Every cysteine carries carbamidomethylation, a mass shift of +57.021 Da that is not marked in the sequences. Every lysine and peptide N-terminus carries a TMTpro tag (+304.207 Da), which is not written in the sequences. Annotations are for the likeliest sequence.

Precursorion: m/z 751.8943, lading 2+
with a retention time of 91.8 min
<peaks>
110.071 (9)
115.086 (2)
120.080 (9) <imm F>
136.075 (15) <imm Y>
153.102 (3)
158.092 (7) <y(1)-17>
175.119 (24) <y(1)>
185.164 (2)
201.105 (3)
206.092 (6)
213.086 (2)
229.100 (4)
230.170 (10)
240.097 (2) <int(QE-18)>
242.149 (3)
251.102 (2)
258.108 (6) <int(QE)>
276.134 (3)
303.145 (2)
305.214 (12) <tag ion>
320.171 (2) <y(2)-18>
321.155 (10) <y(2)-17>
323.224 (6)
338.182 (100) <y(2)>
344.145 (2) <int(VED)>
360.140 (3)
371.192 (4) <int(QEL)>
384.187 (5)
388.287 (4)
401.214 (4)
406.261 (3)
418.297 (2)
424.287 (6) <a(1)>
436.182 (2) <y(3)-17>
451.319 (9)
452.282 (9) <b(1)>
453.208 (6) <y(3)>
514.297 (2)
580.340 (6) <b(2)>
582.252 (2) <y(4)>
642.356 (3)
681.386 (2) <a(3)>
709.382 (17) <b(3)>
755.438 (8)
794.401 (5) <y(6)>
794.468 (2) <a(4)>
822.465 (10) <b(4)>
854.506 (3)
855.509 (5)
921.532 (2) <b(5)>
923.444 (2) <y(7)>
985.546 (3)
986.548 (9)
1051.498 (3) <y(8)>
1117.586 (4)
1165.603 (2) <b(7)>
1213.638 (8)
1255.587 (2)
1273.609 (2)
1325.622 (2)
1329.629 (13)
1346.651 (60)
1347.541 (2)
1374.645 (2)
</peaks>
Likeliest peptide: FQELVEDYR (99%)
Chemical formula: C62[13C]7H104N14[15N]2O21 | Bond coverage: 8 of 8 | From protein: Histone acetyltransferase type B catalytic subunit (Hat1, Q8BY71) | Residues: 399-407 | Protein's organism: Mus musculus | Residues the ladder does not order: none

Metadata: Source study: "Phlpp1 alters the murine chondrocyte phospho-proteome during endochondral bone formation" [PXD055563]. Sample species: Mus musculus. Enzymatic digestion was performed using trypsin. Run on Orbitrap Fusion Lumos.